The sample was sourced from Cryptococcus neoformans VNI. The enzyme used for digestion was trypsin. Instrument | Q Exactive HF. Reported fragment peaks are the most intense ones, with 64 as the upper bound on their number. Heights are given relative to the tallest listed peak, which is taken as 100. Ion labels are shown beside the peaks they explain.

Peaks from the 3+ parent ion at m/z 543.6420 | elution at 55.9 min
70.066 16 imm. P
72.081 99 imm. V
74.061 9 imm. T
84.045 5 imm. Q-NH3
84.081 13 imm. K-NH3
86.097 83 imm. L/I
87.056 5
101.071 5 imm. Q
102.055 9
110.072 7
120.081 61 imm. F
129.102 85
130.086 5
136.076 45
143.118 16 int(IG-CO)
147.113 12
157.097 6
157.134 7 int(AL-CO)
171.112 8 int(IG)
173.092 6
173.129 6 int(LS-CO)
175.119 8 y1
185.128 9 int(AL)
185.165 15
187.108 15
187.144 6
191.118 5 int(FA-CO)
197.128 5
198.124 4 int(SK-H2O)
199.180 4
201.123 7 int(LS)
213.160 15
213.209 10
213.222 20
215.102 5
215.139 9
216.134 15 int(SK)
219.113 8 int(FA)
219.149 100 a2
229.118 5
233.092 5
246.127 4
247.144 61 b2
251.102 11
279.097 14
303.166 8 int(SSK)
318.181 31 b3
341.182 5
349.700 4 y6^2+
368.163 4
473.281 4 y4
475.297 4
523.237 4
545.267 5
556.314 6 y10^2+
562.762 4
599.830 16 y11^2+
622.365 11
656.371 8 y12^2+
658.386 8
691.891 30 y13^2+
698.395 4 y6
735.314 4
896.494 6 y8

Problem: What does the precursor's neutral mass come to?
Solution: 1627.904 Da, from (m/z − 1.00728) × 3.

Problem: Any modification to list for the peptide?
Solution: No.

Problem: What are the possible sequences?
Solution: VFALSSKPTPQQIGR [firm, 99%]

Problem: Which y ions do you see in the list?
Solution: y1, y4, y6, y8, y10, y11, y12 and y13.

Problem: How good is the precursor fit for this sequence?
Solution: A theoretical m/z of 543.6421 puts the error at -0.3 ppm.

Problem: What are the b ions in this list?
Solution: b2 and b3.